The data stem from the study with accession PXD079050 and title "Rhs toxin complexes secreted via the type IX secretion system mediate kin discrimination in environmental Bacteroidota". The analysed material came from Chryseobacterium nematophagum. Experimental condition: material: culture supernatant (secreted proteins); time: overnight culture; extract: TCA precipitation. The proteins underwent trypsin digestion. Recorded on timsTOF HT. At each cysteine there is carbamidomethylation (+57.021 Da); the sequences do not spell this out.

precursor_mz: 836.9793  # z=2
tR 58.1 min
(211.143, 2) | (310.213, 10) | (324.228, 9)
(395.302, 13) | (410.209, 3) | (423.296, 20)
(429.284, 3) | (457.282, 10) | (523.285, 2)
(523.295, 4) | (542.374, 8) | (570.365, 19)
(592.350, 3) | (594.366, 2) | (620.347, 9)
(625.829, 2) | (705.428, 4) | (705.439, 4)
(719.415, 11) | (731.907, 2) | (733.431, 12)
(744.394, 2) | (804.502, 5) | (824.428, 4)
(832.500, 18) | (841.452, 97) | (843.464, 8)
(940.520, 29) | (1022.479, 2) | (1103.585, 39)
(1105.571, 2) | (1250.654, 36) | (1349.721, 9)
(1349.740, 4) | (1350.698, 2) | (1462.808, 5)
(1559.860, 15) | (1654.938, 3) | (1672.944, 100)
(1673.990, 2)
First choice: LPLVFYVPNNLEVR, secure, 99%
Mods: none | Mass error: +5.5 ppm | Intensity explained: 93% | Bonds covered: 8 of 13 | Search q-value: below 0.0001 | Protein match: Ecotin (D1632_08675, A0A3M7LAA9) | Protein positions: 133-146 | Taxon: Chryseobacterium nematophagum | Residues the ladder does not order: N9-R14
Fragment matches: y6 = 744.394 | y7 = 841.452 | y8 = 940.520 | y9 = 1103.585 | y10 = 1250.654 | y10^2 = 625.829 | y11 = 1349.721 | y12 = 1462.808 | y12^2 = 731.907 | y13 = 1559.860 | b2 = 211.143 | b3 = 324.228 | b4 = 423.296 | b5 = 570.365 | b6 = 733.431 | b7 = 832.500 | y7-17 = 824.428 | a4 = 395.302 | a5 = 542.374 | a6 = 705.428 | a7 = 804.502 | precursor = 1672.944 | internal-PLV = 310.213 | internal-VFY = 410.209 | internal-PLVF = 457.282 | internal-LVFY = 523.295 | internal-PLVFY = 620.347 | internal-PLVFYV = 719.415